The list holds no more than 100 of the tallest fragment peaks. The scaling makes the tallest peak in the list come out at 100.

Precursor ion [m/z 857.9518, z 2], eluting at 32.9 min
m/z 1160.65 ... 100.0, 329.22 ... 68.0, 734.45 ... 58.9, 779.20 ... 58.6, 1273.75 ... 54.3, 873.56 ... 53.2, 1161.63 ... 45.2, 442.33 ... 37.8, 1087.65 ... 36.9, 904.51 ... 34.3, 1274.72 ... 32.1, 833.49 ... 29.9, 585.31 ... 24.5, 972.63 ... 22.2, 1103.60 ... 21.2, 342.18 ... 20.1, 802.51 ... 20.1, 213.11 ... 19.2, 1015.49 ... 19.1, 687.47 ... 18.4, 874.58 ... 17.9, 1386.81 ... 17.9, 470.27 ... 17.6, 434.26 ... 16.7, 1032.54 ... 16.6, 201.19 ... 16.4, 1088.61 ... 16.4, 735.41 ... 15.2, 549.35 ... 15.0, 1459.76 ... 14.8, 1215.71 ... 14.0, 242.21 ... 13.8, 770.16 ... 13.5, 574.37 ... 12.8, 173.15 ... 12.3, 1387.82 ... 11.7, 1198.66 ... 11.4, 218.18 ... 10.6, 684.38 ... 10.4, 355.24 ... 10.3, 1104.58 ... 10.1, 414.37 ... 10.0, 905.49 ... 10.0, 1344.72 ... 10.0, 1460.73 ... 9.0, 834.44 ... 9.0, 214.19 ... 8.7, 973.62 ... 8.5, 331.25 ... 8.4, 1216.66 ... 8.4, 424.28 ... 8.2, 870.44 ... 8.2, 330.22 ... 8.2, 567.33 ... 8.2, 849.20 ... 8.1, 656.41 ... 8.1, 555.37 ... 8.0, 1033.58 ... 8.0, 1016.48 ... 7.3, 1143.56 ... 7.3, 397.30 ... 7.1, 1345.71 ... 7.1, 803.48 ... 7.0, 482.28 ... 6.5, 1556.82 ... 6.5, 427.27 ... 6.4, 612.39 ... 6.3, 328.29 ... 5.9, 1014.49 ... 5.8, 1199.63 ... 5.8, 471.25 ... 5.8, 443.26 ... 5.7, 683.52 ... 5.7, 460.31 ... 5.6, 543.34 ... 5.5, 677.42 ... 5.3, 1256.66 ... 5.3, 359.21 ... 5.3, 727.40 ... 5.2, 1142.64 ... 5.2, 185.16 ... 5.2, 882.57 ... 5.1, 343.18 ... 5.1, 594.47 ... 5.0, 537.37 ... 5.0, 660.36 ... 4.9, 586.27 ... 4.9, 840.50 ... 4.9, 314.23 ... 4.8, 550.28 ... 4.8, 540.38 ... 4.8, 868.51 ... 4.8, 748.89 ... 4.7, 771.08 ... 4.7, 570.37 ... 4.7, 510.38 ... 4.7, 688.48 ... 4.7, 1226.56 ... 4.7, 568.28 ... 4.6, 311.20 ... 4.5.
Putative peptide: SLQILGAQAVGQDGTEK, 0.99
PTMs: none
Calculated mass: 1713.8897 Da
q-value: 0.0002
Precursor neutral mass: 1713.889 Da
Stretches of unproven order: S1-L2, G14-K17
Annotation: a2 at 173.15, b2 at 201.19, b3-H2O at 311.20, b3 at 329.22, y3-H2O at 359.21, a4 at 414.37, b4-H2O at 424.28, y4 at 434.26, b4 at 442.33, b4 iso1 at 443.26, b5-H2O at 537.37, y11-H2O^2 at 543.34, y5 at 549.35, y5 iso1 at 550.28, b5 at 555.37, b6-H2O at 594.47, b6 at 612.39, y6-NH3 at 660.36, y6 at 677.42, b7 at 683.52, y7 at 734.45, y7 iso1 at 735.41, y8 at 833.49, y8 iso1 at 834.44, prec-H2O^2 at 849.20, b9 at 882.57, y9 at 904.51, y9 iso1 at 905.49, y10-H2O at 1014.49, y10-NH3 at 1015.49, y10-NH3 iso1 at 1016.48, y10 at 1032.54, y10 iso1 at 1033.58, y11 at 1103.60, y11 iso1 at 1104.58, y12-H2O at 1142.64, y12-NH3 at 1143.56, y12 at 1160.65, y12 iso1 at 1161.63, y13-NH3 at 1256.66, y13 at 1273.75, y13 iso1 at 1274.72, y14 at 1386.81, y14 iso1 at 1387.82

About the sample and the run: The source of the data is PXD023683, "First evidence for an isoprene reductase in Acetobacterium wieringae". The sample: organism: enrichment culture (Acetobacterium wieringae and Comamonas sp.); material: cells; medium: H2/bicarbonate minimal medium; treatment: no isoprene; time: 10 days. Proteins were digested with trypsin. Run on Orbitrap Fusion Lumos, fragmented with HCD. The fragment scans are low resolution (about ±0.5 m/z).